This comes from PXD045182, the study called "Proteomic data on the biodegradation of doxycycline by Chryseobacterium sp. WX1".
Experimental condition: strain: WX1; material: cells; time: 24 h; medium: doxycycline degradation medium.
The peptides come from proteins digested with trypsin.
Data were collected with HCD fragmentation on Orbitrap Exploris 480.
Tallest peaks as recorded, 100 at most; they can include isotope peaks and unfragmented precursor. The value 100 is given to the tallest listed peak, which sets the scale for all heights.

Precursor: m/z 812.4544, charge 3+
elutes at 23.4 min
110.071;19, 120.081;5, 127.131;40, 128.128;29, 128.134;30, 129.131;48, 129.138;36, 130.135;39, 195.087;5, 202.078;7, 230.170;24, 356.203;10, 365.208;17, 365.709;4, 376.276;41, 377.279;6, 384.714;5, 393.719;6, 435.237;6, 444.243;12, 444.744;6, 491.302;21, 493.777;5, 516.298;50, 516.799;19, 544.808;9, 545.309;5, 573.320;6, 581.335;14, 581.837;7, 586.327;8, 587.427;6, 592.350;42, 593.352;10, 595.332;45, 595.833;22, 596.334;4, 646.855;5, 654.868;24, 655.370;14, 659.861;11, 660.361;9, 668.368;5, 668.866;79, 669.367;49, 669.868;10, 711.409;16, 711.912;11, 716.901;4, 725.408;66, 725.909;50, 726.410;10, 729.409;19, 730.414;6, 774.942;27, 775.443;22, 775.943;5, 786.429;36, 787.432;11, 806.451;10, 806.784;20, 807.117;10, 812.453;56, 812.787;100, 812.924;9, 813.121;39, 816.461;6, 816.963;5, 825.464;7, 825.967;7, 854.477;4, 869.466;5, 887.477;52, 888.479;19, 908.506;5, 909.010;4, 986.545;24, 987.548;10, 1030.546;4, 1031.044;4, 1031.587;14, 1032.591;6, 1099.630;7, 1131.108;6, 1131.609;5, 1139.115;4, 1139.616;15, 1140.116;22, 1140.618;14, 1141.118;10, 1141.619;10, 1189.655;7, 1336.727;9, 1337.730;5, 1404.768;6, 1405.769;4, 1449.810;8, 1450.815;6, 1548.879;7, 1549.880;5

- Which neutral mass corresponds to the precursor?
  Neutral mass: 2434.341 Da; formula: (m/z − 1.00728) × 3.

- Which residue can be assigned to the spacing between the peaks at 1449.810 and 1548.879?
  A difference of 99.069 is observed; it matches valine (V), residue mass 99.068.

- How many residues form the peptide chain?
  Its length is 16 residues.

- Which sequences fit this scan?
  1. (tmt)-K(tmt)QSNDGTFLVTGHTDK(tmt) (confident, 99%)

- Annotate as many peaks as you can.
  y1 376.276, y2 491.302, y3 592.350, y4 729.409, y4^2 365.208, y5 786.429, y5^2 393.719, y6 887.477, y6^2 444.243, y7 986.545, y7^2 493.777, y8 1099.630, y11 1404.768, b1 587.427, b5 1031.587, b5^2 516.298, b6^2 544.808, b7 1189.655, b7^2 595.332, b8 1336.727, b8^2 668.866, b9 1449.810, b9^2 725.408, b10 1548.879, b10^2 774.942, b11^2 825.464, b15^2 1030.546, y4-H2O^2 356.203, y5-H2O^2 384.714, y6-H2O 869.466, y6-H2O^2 435.237, b7-H2O^2 586.327, b8-H2O^2 659.861, b9-NH3^2 716.901, b11-H2O^2 816.461, parent-H2O^3 806.451, parent-NH3^3 806.784, parent^3 812.453, int(GH) 195.087, Imm-H 110.071, Imm-F 120.081, whole tag 230.170, tag reporter 127.131, tag reporter 128.128, tag reporter 128.134, tag reporter 129.131, tag reporter 129.138, tag reporter 130.135, y4^2 M+1 365.709, y1 M+1 377.279, y6^2 M+1 444.744, b5^2 M+1 516.799, b6^2 M+1 545.309, y3 M+1 593.352, b7^2 M+1 595.833, b7^2 M+2 596.334, b8-H2O^2 M+1 660.361, b8^2 M+1 669.367, b8^2 M+2 669.868, b9^2 M+1 725.909, b9^2 M+2 726.410, y4 M+1 730.414, b10^2 M+1 775.443, b10^2 M+2 775.943, y5 M+1 787.432, parent-NH3^3 M+1 807.117, parent^3 M+1 812.787, parent^3 M+2 813.121, b11-H2O^2 M+1 816.963, b11^2 M+1 825.967, y6 M+1 888.479, y7 M+1 987.548, b15^2 M+1 1031.044, b5 M+1 1032.591, b8 M+1 1337.730, y11 M+1 1405.769, b9 M+1 1450.815, b10 M+1 1549.880

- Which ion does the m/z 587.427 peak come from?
  The signal at m/z 587.427 corresponds to b1, namely the first residue (K), charge 1+.